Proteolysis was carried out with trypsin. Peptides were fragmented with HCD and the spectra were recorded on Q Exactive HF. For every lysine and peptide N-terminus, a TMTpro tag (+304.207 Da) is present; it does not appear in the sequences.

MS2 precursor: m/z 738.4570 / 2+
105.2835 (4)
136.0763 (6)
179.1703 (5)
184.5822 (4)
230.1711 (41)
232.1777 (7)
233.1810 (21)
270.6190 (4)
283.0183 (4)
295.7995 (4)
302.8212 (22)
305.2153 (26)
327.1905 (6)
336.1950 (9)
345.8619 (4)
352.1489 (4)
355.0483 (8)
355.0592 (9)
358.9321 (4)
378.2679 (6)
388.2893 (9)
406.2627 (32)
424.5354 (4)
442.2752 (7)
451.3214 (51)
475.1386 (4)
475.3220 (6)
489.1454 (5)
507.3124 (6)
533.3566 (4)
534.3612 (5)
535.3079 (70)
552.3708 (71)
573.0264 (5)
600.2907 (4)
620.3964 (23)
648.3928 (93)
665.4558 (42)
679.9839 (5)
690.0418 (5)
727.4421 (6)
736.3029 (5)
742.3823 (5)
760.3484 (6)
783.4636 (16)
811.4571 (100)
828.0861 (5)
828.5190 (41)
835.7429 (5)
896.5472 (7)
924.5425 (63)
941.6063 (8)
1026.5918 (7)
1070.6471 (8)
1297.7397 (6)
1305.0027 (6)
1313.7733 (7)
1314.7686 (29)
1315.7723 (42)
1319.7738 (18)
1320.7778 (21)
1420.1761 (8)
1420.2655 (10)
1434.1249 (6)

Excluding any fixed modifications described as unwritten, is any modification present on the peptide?
Nope.

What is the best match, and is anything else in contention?
TELYITK
Probability correct: 99%

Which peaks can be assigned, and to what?
y1 451.3214, y2 552.3708, y3 665.4558, y4 828.5190, y5 941.6063, y6 1070.6471, b1 406.2627, b2 535.3079, b3 648.3928, b4 811.4571, b5 924.5425, y2-H2O 534.3612, a1 378.2679, a2 507.3124, a3 620.3964, a4 783.4636, a5 896.5472, imm(Y) 136.0763, cleaved tag 305.2153

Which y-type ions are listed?
y1, y2, y3, y4, y5 and y6.

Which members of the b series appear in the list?
b1, b2, b3, b4 and b5.

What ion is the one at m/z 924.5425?
That's b5 at m/z 924.5425, in other words the first 5 residues (TELYI), charge 1+.

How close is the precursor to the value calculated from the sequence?
Error +6.9 ppm vs. calculated m/z 738.4519.